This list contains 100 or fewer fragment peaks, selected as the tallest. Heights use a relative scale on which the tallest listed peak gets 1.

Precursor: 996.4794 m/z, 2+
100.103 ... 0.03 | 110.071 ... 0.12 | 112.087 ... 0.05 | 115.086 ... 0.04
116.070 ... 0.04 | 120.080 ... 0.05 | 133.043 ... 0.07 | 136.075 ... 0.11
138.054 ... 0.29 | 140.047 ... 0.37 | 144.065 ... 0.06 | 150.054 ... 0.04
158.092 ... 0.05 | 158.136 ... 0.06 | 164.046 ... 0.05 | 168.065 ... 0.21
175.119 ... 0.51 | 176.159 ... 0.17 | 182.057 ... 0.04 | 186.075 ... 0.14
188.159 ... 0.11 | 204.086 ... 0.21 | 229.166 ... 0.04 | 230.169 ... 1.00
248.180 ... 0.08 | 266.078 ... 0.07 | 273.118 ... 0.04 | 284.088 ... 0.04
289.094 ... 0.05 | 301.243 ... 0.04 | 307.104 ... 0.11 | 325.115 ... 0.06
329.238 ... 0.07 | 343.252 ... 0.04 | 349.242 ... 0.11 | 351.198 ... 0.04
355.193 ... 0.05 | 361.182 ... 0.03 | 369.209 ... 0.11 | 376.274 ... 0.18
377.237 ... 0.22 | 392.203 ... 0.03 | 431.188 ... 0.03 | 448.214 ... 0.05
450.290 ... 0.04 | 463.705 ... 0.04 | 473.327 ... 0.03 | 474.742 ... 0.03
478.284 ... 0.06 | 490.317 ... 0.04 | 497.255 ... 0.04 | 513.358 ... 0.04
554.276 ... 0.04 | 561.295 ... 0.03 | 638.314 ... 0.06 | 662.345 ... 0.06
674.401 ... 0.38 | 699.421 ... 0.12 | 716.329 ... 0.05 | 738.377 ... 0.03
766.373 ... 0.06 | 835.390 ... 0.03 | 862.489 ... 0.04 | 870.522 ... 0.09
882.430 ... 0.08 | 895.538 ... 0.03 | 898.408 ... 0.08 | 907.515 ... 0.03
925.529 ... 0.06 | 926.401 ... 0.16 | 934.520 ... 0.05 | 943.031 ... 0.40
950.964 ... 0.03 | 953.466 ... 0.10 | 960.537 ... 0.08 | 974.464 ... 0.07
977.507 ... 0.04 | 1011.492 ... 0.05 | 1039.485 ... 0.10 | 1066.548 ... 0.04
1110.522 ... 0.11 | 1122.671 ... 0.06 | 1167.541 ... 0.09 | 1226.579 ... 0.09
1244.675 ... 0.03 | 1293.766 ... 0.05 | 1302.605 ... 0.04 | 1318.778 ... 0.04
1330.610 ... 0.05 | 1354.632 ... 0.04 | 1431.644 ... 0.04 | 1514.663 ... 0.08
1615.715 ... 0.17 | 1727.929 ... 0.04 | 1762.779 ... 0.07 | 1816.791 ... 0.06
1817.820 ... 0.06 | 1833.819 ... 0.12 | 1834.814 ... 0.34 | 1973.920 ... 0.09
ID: [TMT6plex]-FTC[Carbamidomethyl]QC[Carbamidomethyl]IAGYTLSADR (prob. 0.99)
PTMs: a TMT 6/10/11-plex tag on the N-terminus, carbamidomethylation on C3 and carbamidomethylation on C5; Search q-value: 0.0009; Precursor neutral mass: 1990.944 Da; Cleavage: one end was not made by the enzyme; Order not shown by the fragments: A13-D14
Peaks accounted for: 112.09: Imm-R-17 | 120.08: Imm-F | 133.04: Imm-C(cam) | 136.08: Imm-Y | 158.09: y1-17 | 175.12: y1 | 230.17: tag ion | 273.12: y2-17 | 349.24: a1 | 361.18: y3 | 377.24: b1 | 431.19: y4-17 | 448.21: y4 | 450.29: a2 | 478.28: b2 | 561.30: y5 | 638.31: b3 | 662.35: y6 | 738.38: a4 | 766.37: b4 | 882.43: y8 | 898.41: a5 | 926.40: b5 | 953.47: y9 | 1011.49: a6 | 1039.49: b6 | 1066.55: y10 | 1110.52: b7 | 1167.54: b8 | 1226.58: y11 | 1302.61: a9 | 1330.61: b9 | 1354.63: y12 | 1431.64: b10 | 1514.66: y13 | 1615.72: y14 | 1817.82: b14

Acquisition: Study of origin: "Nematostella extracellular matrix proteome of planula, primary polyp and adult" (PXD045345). This one is from Nematostella vectensis. Sample details: material: decellularized mesoglea (extracellular matrix). The peptides result from digestion with trypsin. Run on Q Exactive.